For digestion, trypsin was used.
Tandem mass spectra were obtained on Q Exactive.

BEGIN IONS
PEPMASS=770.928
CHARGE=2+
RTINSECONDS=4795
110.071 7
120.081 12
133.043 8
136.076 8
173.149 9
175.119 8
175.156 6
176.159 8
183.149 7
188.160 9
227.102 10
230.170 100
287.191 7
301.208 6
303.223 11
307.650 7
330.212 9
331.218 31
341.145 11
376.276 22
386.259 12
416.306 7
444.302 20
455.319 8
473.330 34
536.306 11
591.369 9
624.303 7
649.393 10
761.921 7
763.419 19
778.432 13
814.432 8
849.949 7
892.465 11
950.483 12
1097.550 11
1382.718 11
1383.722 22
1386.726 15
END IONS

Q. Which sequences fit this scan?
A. [+229.1629]-TLFGDELC[+57.0215]K[+229.1629] (confident)

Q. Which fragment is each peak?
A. 120.081: imm(F) | 133.043: imm(C(cam)) | 230.170: whole tag | 303.223: a1 | 331.218: b1 | 376.276: y1 | 416.306: a2 | 444.302: b2 | 536.306: y2 | 591.369: b3 | 649.393: y3 | 761.921: parent-H2O^2 | 763.419: b5 | 778.432: y4 | 892.465: b6 | 950.483: y6 | 1097.550: y7

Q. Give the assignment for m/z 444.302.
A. Ion b2 is the peak at m/z 444.302: the first 2 residues (TL), charge 1+.

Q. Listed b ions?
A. b1, b2, b3, b5 and b6.